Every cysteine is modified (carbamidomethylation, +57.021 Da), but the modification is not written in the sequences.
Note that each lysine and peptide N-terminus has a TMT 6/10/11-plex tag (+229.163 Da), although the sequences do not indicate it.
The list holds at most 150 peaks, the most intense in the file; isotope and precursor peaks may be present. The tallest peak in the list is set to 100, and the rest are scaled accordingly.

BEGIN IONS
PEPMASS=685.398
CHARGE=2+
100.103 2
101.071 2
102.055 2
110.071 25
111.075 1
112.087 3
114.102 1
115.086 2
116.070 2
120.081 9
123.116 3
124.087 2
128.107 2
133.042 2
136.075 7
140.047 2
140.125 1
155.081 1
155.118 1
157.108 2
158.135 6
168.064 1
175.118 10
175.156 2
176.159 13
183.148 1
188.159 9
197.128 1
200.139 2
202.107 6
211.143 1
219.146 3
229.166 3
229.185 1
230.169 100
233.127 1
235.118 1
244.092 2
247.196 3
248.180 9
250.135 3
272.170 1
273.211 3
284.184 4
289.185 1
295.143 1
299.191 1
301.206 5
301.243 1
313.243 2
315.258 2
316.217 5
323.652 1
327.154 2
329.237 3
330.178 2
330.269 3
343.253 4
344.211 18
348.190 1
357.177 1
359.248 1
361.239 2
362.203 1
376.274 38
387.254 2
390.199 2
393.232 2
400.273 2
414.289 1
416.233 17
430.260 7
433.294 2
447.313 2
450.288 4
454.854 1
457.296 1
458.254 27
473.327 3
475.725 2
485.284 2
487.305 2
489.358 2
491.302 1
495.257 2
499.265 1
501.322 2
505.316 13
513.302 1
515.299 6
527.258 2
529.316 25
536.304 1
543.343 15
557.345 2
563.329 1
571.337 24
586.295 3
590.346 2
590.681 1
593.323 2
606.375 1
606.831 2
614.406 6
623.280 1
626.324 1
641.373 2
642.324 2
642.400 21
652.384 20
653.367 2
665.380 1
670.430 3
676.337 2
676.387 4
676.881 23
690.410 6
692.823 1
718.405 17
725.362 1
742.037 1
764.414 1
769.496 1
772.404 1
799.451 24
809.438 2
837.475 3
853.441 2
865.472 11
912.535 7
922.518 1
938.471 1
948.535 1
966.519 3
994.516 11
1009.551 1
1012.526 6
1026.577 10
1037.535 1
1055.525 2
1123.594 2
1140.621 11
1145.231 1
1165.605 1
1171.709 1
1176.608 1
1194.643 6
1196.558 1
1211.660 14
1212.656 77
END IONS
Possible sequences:
#1 NNLFFEK (confident)
Theoretical neutral mass: 1368.7807 Da; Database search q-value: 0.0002; From protein: 5'-nucleotidase (NEMVEDRAFT_v1g243427, A7S7S9); Residues: 242-248; Observed mass: 1368.781 Da
Interpreted peaks: 230.169 is whole tag; 376.274 is y1; 458.254 is b2; 799.451 is y4; 571.337 is b3; 676.881 is precursor-NH3^2+; 652.384 is y3; 344.211 is b1; 718.405 is b4; 543.343 is a3; 505.316 is y2; 865.472 is b5; 994.516 is b6; 1026.577 is y6; 120.081 is imm(F); 912.535 is y5; 430.260 is a2; 690.410 is a4; 316.217 is a1; 676.387 is precursor-H2O^2+; 837.475 is a5; 966.519 is a6; 102.055 is imm(E); 487.305 is y2-H2O; 1009.551 is y6-NH3; 359.248 is y1-NH3

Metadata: The specimen is from Nematostella vectensis. The sample: material: decellularized mesoglea (extracellular matrix). Protease for the digest: trypsin. Recorded on Q Exactive.